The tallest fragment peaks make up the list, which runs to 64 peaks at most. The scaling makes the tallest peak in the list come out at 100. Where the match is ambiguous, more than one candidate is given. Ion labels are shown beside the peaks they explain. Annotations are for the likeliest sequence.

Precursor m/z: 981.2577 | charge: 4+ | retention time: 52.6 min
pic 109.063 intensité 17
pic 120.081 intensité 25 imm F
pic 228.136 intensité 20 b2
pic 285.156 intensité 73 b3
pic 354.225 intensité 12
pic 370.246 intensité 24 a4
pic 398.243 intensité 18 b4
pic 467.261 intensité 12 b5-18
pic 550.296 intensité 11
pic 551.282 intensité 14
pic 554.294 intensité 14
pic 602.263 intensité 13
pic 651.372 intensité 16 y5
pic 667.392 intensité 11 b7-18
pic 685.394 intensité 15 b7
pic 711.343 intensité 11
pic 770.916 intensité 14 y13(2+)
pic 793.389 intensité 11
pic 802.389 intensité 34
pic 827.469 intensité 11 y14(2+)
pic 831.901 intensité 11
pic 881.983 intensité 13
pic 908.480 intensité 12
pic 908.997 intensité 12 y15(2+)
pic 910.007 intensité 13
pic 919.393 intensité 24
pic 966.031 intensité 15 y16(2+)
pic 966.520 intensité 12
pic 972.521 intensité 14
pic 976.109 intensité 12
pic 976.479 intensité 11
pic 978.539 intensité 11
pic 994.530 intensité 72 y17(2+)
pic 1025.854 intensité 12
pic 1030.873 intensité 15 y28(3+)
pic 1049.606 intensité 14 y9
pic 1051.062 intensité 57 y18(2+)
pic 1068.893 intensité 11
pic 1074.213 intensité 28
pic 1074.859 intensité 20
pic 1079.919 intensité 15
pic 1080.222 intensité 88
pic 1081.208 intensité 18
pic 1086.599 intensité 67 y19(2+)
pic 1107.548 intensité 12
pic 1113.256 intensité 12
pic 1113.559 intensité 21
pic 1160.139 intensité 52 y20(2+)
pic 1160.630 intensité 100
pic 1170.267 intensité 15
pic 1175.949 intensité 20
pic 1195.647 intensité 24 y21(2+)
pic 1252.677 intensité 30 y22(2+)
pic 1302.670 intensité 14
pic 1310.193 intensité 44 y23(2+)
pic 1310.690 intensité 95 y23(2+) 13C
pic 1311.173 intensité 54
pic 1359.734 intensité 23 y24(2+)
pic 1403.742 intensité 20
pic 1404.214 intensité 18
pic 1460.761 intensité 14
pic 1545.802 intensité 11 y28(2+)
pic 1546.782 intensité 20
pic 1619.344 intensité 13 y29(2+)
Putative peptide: INGLSTVFGNNSVDNAFAIGNYISKEFAAQKIEVYK, 99%
PTMs: none
Chemical formula: C178H273N45O55
Calculated monoisotopic mass: 3920.9949 Da
Explained intensity: 50%
Bond coverage: 19 of 35
From protein: Inosine/uridine-preferring nucleoside hydrolase (Celly_1373, F0RHT6)
Residues: 95-130
Observed mass: 3921.002 Da

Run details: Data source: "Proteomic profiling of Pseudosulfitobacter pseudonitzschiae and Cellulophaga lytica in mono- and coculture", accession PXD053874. Species in the dataset: Cellulophaga lytica and Pseudosulfitobacter pseudonitzschiae. Protease for the digest: trypsin. Mass spectrometer: Orbitrap Exploris 480. Fragmentation method: HCD.